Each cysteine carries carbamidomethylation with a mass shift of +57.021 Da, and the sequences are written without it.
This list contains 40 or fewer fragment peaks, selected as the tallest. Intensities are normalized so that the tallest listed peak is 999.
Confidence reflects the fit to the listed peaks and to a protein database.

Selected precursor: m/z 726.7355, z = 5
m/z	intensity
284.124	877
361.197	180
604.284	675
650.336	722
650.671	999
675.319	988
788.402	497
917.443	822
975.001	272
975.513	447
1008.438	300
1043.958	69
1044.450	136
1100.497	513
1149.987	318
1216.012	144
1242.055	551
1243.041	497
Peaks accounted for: 361.197 y2, 604.284 y4, 675.319 y5, 788.402 y6, 917.443 y7, 1043.958 b17^2, 1100.497 b18^2, 1242.055 b21^2, 284.124 internal PAD
Peptide: AIYWNDDDKGTTYREEEIPADMVELANEWR [0.90]
Modifications: none; Molecular formula: C159H233N41O55S; Monoisotopic mass: 3628.6416 Da; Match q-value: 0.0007; Precursor neutral mass: 3628.641 Da; Stretches of unproven order: A1-E17, P19-D21, M22-V23, N27-E28, W29-R30

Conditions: The sample material stems from Pseudomonas putida KT2440. Recorded for this sample: strain: PaW85 (KT2440 isogenic); material: whole cells; genotype: truA deletion; medium: M9 glucose + casamino acids; time: mid-log phase. The digestion used trypsin. The instrument was LTQ Orbitrap XL.